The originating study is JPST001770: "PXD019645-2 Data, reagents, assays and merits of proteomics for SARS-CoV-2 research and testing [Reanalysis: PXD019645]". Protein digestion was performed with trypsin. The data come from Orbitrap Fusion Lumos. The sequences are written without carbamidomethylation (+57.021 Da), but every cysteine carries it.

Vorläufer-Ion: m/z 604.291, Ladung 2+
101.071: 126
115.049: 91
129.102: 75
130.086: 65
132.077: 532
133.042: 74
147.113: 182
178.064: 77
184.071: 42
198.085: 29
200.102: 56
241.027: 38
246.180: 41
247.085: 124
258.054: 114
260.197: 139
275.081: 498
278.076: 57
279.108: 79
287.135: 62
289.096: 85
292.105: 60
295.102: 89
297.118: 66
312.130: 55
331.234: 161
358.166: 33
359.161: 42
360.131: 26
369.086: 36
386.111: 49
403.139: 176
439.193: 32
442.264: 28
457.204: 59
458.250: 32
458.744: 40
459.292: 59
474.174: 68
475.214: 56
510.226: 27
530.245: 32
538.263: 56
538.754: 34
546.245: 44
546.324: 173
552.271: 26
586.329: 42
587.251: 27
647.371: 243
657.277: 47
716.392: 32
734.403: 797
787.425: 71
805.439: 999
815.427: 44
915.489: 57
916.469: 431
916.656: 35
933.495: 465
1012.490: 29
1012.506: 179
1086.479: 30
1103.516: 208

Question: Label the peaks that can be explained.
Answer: 101.071 (Q immonium); 129.102 (y1-H2O); 130.086 (y1-NH3); 133.042 (C(cam) immonium); 147.113 (y1); 200.102 (internal QA); 247.085 (a2); 258.054 (b2-NH3); 260.197 (y2); 275.081 (b2); 287.135 (internal QAS); 289.096 (internal CQ); 331.234 (y3); 360.131 (internal CQA); 386.111 (b3-NH3); 403.139 (b3); 442.264 (y4-NH3); 458.250 (y9-H2O(2+)); 458.744 (y9-NH3(2+)); 459.292 (y4); 474.174 (b4); 538.263 (y10-H2O(2+)); 538.754 (y10-NH3(2+)); 546.324 (y5); 647.371 (y6); 716.392 (y7-H2O); 734.403 (y7); 787.425 (y8-H2O); 805.439 (y8); 915.489 (y9-H2O); 916.469 (y9-NH3); 933.495 (y9)

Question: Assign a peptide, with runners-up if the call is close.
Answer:
* NCQASTSQALK [99%]

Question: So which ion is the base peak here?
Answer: m/z 805.439 is due to y8, that is, the last 8 residues (ASTSQALK), charge 1+.